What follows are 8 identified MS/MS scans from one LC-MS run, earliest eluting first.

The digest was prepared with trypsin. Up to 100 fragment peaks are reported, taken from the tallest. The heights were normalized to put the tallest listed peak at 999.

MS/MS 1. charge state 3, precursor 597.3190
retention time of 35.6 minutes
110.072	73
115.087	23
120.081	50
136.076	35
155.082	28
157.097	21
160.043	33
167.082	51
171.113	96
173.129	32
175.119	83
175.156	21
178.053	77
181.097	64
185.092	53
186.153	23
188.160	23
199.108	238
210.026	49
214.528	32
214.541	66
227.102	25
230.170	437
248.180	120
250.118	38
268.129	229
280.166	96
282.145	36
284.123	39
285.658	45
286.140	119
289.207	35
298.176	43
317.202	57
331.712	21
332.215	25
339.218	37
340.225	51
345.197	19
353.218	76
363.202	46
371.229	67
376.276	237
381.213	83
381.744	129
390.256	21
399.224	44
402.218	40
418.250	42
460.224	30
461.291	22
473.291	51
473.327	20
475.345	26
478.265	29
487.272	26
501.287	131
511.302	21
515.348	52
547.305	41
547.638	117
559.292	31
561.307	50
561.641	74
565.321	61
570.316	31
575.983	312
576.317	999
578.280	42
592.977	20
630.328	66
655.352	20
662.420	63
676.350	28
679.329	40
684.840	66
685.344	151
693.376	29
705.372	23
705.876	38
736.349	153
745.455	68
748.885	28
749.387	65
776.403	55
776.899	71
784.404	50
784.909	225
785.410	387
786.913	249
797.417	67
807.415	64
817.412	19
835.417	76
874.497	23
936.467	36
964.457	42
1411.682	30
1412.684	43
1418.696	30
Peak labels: y1 +K(tmt) = 376.28; y3^2 +FR = 340.23; y5^2 +EM(ox) = 478.27; b1 +(tmt)-S = 317.20; b2 +T = 418.25; b3 +C(cam) = 578.28; b4 +T = 679.33; b5 +G = 736.35; b6 +V = 835.42; b7 +E = 964.46; y2-17 = 515.35; y3-17 = 662.42; y3-17^2 = 331.71; y7-18^2 = 547.31; b6-18 = 817.41; a1 = 289.21; a2 = 390.26; a7 = 936.47; precursor-64^3 = 575.98; Imm-F = 120.08; whole tag = 230.17
Potential peptides:
  (tmt)-STC(cam)TGVEM(ox)FRK(tmt): highly likely
Molecular formula: C70[13C]8H130N18[15N]2O23S2 | Measured neutral mass: 1788.935 Da

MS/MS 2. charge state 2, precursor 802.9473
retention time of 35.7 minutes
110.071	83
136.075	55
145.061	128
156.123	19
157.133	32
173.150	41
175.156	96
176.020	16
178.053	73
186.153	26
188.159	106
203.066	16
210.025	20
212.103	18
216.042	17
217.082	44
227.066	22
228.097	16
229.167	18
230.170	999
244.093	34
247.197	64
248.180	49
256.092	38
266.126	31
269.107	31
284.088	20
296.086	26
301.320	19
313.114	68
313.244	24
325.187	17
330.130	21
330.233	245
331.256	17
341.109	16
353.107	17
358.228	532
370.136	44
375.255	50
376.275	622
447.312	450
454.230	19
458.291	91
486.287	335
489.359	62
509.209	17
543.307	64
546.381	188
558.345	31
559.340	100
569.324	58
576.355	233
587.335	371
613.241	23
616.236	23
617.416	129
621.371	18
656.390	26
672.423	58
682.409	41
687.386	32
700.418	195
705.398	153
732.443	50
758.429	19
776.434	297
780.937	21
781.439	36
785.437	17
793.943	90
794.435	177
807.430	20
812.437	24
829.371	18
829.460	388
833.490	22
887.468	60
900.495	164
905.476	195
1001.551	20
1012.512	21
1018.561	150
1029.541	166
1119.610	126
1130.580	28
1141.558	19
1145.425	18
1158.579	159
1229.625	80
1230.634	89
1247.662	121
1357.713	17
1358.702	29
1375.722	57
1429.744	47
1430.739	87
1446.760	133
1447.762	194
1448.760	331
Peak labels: y1 +K(tmt) = 376.28; y2 +A = 447.31; y3 +E = 576.36; y4 +E = 705.40; y5 +A = 776.43; y6 +E = 905.48; y7 +L = 1018.56; y8 +T = 1119.61; y9 +Q = 1247.66; b1 +(tmt)-Q = 358.23; b2 +Q = 486.29; b3 +T = 587.34; b4 +L = 700.42; b5 +E = 829.46; b6 +A = 900.50; b7 +E = 1029.54; b8 +E = 1158.58; b9 +A = 1229.63; y3-18 = 558.35; y4-18 = 687.39; y5-18 = 758.43; y6-18 = 887.47; y9-17 = 1230.63; b3-18 = 569.32; b4-18 = 682.41; b5-17 = 812.44; b7-17 = 1012.51; b8-17 = 1141.56; a1 = 330.23; a2 = 458.29; a3 = 559.34; a4 = 672.42; a7 = 1001.55; precursor-18^2 = 793.94; precursor-17^2 = 794.44; internal EAE = 330.13; whole tag = 230.17
Potential peptides:
  (tmt)-QQTLEAEEAK(tmt): almost certain
Molecular formula: C63[13C]8H119N15[15N]2O24 | Protein match: Drebrin (DBN1, Q16643) | Location: 239-248 | Species: Homo sapiens | Measured neutral mass: 1603.880 Da

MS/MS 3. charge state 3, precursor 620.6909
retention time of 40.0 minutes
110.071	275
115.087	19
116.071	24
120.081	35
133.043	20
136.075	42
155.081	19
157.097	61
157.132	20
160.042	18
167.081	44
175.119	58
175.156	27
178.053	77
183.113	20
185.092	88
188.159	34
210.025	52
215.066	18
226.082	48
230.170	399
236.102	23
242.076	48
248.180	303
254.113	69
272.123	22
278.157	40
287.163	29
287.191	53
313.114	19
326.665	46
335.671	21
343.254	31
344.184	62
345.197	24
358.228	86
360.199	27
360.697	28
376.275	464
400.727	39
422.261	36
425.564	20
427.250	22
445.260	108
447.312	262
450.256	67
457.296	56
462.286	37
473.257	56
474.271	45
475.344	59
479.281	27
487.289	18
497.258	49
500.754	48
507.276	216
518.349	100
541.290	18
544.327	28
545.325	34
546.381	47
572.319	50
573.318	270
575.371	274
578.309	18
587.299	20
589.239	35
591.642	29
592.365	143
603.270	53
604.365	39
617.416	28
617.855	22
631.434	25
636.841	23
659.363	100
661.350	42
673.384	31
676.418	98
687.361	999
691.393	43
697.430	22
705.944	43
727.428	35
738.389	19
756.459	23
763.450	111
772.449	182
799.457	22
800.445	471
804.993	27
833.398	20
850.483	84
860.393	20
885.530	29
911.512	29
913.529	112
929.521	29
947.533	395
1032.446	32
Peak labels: y1 +K(tmt) = 376.28; y2 +A = 447.31; y3 +A = 518.35; y4 +G = 575.37; y5 +T = 676.42; y6 +S = 763.45; y7 +S = 850.48; y8 +P = 947.53; y8^2 = 474.27; b1 +(tmt)-G = 287.19; b2 +A = 358.23; b3 +S = 445.26; b4 +Q = 573.32; b5 +N = 687.36; b6 +I = 800.45; b7 +I = 913.53; y8-18 = 929.52; b3-18 = 427.25; a4 = 545.33; a5 = 659.36; a6 = 772.45; a7 = 885.53; internal PS-28 = 157.10; internal PS-18 = 167.08; internal PS = 185.09; internal PSS-18 = 254.11; internal PSS = 272.12; whole tag = 230.17
Potential peptides:
  (tmt)-GASQNIIPSSTGAAK(tmt): almost certain
Molecular formula: C74[13C]8H140N20[15N]2O26 | Measured neutral mass: 1859.051 Da

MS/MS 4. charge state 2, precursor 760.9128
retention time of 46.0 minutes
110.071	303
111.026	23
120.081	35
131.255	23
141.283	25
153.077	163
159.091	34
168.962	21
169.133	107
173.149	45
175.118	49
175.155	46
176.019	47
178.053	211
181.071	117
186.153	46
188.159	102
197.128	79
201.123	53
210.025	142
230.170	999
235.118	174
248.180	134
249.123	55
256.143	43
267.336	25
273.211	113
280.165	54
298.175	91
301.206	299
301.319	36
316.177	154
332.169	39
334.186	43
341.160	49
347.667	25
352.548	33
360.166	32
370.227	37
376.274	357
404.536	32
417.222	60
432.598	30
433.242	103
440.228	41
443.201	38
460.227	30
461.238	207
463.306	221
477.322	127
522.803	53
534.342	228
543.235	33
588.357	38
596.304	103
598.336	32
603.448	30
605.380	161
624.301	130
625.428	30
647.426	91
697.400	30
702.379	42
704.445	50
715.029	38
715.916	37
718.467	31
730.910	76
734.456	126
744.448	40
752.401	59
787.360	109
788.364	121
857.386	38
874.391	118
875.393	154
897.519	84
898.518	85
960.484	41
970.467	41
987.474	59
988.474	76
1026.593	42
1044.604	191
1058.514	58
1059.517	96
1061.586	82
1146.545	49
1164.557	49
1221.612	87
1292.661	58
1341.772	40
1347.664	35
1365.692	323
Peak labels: y1 +K(tmt) = 376.27; y2 +S = 463.31; y3 +A = 534.34; y4 +L = 647.43; y5 +S = 734.46; y6 +Y = 897.52; b1 +(tmt)-A = 301.21; b2 +C(cam) = 461.24; b3 +Y = 624.30; b4 +Y = 787.36; b5 +S = 874.39; b6 +L = 987.47; b7 +A = 1058.51; a1 = 273.21; a2 = 433.24; a3 = 596.30; precursor-17^2 = 752.40; whole tag = 230.17; y6 isotope = 898.52
Potential peptides:
  (tmt)-AC(cam)YYSLASK(tmt): almost certain
Molecular formula: C63[13C]8H111N13[15N]2O19S | Protein match: Tyrosine-protein kinase ZAP-70 (ZAP70, P43403) | Location: 595-603 | Species: Homo sapiens | Measured neutral mass: 1519.811 Da

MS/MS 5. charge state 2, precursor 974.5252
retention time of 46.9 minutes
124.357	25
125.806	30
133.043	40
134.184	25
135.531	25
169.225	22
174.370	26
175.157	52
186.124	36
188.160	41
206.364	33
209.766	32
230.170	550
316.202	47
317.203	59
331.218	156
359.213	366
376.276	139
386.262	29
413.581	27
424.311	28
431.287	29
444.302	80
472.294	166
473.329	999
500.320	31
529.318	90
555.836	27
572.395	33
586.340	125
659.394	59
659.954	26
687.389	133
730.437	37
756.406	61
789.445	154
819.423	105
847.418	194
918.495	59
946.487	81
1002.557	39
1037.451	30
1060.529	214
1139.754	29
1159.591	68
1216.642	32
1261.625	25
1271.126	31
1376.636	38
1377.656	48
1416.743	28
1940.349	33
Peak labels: y1 +K(tmt) = 376.28; y2 +P = 473.33; y3 +V = 572.40; y5 +GC(cam) = 789.45; y7 +NV = 1002.56; b1 +(tmt)-E = 359.21; b2 +L = 472.29; b3 +G = 529.32; b4 +G = 586.34; b5 +T = 687.39; b6 +C(cam) = 847.42; b7 +V = 946.49; b8 +N = 1060.53; b9 +V = 1159.59; b11 +GC(cam) = 1376.64; a1 = 331.22; a2 = 444.30; a5 = 659.39; a6 = 819.42; a7 = 918.50; Imm-C(cam) = 133.04; whole tag = 230.17
Potential peptides:
  (tmt)-ELGGTC(cam)VNVGC(cam)VPK(tmt): almost certain
Molecular formula: C77[13C]8H144N20[15N]2O25S2 | Measured neutral mass: 1947.036 Da

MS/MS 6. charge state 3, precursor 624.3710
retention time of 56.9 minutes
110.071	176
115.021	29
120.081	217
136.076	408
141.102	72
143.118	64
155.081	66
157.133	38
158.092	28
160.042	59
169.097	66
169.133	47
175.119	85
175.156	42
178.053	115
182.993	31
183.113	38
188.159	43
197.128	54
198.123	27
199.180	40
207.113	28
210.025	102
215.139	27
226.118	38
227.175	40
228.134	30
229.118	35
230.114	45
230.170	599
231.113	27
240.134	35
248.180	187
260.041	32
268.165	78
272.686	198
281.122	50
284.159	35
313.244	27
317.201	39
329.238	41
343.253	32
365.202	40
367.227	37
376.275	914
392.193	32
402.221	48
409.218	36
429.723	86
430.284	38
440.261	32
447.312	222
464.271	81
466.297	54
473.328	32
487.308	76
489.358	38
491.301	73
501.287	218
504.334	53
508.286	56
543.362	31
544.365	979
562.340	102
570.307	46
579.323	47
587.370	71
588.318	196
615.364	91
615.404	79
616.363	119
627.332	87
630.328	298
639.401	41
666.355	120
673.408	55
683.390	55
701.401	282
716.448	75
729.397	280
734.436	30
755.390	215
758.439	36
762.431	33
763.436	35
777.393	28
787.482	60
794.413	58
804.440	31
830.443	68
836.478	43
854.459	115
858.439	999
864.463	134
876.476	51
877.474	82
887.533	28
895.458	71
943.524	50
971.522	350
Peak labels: y1 +K(tmt) = 376.28; y2 +A = 447.31; y3 +P = 544.37; y3^2 = 272.69; y4 +A = 615.40; y5 +T = 716.45; y6 +A = 787.48; b1 +(tmt)-V = 329.24; b3 +GD = 501.29; b4 +E = 630.33; b5 +V = 729.40; b6 +E = 858.44; b7 +I = 971.52; y2-17 = 430.28; a5 = 701.40; a6 = 830.44; a7 = 943.52; internal AP-28 = 141.10; internal AP = 169.10; internal IL-28 = 199.18; internal IL = 227.18; internal EV = 229.12; internal APA = 240.13; whole tag = 230.17
Potential peptides:
  (tmt)-VGDEVEILATAPAK(tmt): highly likely
Molecular formula: C78[13C]8H145N17[15N]2O26 | Measured neutral mass: 1870.091 Da

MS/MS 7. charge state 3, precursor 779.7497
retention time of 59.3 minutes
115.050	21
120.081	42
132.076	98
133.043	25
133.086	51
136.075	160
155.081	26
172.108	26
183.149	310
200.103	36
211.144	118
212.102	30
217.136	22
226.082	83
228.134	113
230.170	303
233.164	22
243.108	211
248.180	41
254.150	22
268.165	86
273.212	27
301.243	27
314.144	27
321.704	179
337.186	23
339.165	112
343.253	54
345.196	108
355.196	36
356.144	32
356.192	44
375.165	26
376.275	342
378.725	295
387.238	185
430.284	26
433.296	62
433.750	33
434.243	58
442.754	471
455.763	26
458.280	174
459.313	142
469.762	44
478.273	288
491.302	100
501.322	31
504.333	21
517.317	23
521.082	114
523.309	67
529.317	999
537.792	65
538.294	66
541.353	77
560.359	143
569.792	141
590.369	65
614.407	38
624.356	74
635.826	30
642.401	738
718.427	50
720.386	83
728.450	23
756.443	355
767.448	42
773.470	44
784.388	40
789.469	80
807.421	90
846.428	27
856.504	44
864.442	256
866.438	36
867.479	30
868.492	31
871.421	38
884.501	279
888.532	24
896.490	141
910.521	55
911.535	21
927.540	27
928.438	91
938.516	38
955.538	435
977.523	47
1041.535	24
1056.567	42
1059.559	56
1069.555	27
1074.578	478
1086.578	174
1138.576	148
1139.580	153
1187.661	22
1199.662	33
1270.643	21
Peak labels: y1 +K(tmt) = 376.28; y2 +M(ox) = 523.31; y3 +T = 624.36; y4 +C(cam) = 784.39; y5 +S = 871.42; y6 +G = 928.44; y8 +PL = 1138.58; y8^2 = 569.79; b1 +(tmt)-D = 345.20; b2 +L = 458.28; b3 +A = 529.32; b4 +L = 642.40; b5 +N = 756.44; b6 +Q = 884.50; b7 +A = 955.54; b8 +M = 1086.58; b9 +I = 1199.66; y2-64 = 459.31; y3-64 = 560.36; y4-64 = 720.39; y5-64 = 807.42; y6-64 = 864.44; y7-64 = 977.52; y8-64 = 1074.58; y8-64^2 = 537.79; y9-64 = 1187.66; b6-17 = 867.48; b7-17 = 938.52; b8-17 = 1069.56; a2 = 430.28; a3 = 501.32; a4 = 614.41; a5 = 728.45; a6 = 856.50; a7 = 927.54; internal PLG = 268.17; internal NQA = 314.14; internal PLGS = 355.20; internal LNQ = 356.19; Imm-C(cam) = 133.04; whole tag = 230.17; y8-64^2 isotope = 538.29; y8 isotope = 1139.58
Potential peptides:
  (tmt)-DLALNQAMIPLGSC(cam)TM(ox)K(tmt): almost certain
Molecular formula: C94[13C]8H175N23[15N]2O30S3 | Measured neutral mass: 2336.227 Da
Likely interfering peptide: (tmt)-LPTPEEYQTYVAQVDK(tmt)/3 at m/z 780.42, with y2 = 491.30; b3 = 541.35; y3 = 590.37; y4 = 718.43; b5 = 767.45; y5 = 789.47; y6 = 888.53; b6 = 896.49; b7 = 1059.56

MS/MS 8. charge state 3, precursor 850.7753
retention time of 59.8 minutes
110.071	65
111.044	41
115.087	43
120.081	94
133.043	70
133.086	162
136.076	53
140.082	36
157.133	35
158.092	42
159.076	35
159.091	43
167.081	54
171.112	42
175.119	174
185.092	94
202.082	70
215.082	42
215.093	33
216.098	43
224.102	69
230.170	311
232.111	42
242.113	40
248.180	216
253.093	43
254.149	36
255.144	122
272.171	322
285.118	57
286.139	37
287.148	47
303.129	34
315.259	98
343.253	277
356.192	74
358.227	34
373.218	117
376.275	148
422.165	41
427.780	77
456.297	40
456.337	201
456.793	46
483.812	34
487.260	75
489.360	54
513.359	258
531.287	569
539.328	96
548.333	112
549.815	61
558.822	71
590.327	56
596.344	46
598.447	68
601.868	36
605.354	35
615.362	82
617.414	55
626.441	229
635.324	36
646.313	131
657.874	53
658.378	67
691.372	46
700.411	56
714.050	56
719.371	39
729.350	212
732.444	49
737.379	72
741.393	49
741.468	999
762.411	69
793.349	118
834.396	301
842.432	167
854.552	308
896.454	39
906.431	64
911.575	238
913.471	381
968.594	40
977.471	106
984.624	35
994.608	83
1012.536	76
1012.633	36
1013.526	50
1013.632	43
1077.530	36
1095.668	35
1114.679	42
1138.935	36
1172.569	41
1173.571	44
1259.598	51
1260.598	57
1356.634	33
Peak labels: y1 +R = 175.12; y2 +P = 272.17; y3 +T = 373.22; y5 +GT = 531.29; y6 +D = 646.31; y7 +M(ox) = 793.35; y8 +I = 906.43; y9 +A = 977.47; b1 +(tmt)-I = 343.25; b2 +I = 456.34; b3 +G = 513.36; b4 +I = 626.44; b5 +D = 741.47; b6 +L = 854.55; b7 +G = 911.58; y1-17 = 158.09; y2-17 = 255.14; y3-17 = 356.19; y7-64 = 729.35; y8-64 = 842.43; y9-64 = 913.47; y10-64 = 1012.54; y11-64 = 1172.57; y12-64 = 1259.60; b8-18 = 994.61; b9-18 = 1095.67; a1 = 315.26; a4 = 598.45; internal GT = 159.08; internal IG = 171.11; internal NS = 202.08; internal TN = 216.10; internal TNS-18 = 285.12; internal GID = 286.14; internal TNS = 303.13; Imm-C(cam) = 133.04; whole tag = 230.17; y11-64 isotope = 1173.57; y12-64 isotope = 1260.60
Potential peptides:
  (tmt)-IIGIDLGTTNSC(cam)VAIM(ox)DGTTPR: almost certain
Molecular formula: C104[13C]4H185N28[15N]O37S2 | Measured neutral mass: 2549.304 Da